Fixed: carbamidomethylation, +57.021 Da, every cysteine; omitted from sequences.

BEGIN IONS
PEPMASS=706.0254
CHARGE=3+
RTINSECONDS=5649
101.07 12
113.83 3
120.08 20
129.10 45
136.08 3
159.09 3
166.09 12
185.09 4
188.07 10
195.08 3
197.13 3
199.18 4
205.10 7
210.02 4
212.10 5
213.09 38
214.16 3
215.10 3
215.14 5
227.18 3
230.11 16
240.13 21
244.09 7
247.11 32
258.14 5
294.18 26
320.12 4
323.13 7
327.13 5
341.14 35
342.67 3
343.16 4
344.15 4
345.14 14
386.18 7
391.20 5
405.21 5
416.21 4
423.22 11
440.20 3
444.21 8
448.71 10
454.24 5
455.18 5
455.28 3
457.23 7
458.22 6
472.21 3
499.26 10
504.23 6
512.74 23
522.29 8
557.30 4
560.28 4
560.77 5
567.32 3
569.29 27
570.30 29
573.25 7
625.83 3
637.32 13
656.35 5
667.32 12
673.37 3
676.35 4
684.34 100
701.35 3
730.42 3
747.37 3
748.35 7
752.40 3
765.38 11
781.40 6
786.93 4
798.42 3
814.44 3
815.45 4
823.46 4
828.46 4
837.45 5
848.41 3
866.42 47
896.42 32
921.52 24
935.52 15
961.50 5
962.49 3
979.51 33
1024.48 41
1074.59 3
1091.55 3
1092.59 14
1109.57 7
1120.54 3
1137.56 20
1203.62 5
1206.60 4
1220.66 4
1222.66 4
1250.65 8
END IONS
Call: DNRIANPDQLLTQDVEKF (99%)
Formula: C91H146N26O32 | Mass error: -2.5 ppm | Matched intensity: 77% | Bond coverage: 15 of 17 | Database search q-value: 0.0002 | Protein match: ATP-binding cassette sub-family D member 3 (ABCD3, P28288) | Position in protein: 179-196 | Organism: Homo sapiens | Measured neutral mass: 2115.054 Da
Peak labels: imm Q = 101.07, imm F = 120.08, y1 = 166.09, internal-PD-CO = 185.09, internal-LT-H2O = 197.13, internal-LL-CO = 199.18, internal-NP = 212.10, internal-PD = 213.09, internal-DV = 215.10, internal-LT = 215.14, internal-LL = 227.18, internal-TQ = 230.11, internal-EK-H2O = 240.13, internal-DQ = 244.09, internal-EK = 258.14, y2 = 294.18, internal-NPD = 327.13, internal-PDQ = 341.14, b6++ = 342.67, internal-QDV = 343.16, internal-DVE = 344.15, internal-TQD = 345.14, b3 = 386.18, b7++ = 391.20, y3-H2O = 405.21, y3 = 423.22, b8-NH3++ = 440.20, internal-TQDV = 444.21, b8++ = 448.71, internal-NRIA = 455.28, internal-LTQD = 458.22, internal-QDVE = 472.21, b4 = 499.26, b9-NH3++ = 504.23, b9++ = 512.74, y4 = 522.29, b10-H2O++ = 560.28, b10-NH3++ = 560.77, internal-PDQLL = 567.32, b10++ = 569.29, b5 = 570.30, b11++ = 625.83, y5 = 637.32, a6 = 656.35, b6-NH3 = 667.32, b12++ = 676.35, b6 = 684.34, y6-H2O = 747.37, y6-NH3 = 748.35, y6 = 765.38, b7 = 781.40, y7-H2O = 848.41, y7 = 866.42, b8 = 896.42, y8-H2O = 961.50, y8 = 979.51, b9 = 1024.48, y9 = 1092.59, a10 = 1109.57, b10-NH3 = 1120.54, b10 = 1137.56, y10-NH3 = 1203.62, y10 = 1220.66, a11 = 1222.66, b11 = 1250.65

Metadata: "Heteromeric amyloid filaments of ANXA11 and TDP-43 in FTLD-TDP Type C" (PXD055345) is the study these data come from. The sample material stems from Homo sapiens. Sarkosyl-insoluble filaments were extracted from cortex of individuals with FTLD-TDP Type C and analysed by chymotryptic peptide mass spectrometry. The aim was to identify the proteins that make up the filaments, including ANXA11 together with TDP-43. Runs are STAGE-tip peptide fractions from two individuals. Conditions of this sample: material: prefrontal cortex, sarkosyl-insoluble filament extract; clinical group: FTLD-TDP type C; extract: sarkosyl-insoluble, chymotrypsin digest; fraction: 2. Protein cleavage by chymotrypsin. Acquired on Q Exactive Plus with HCD.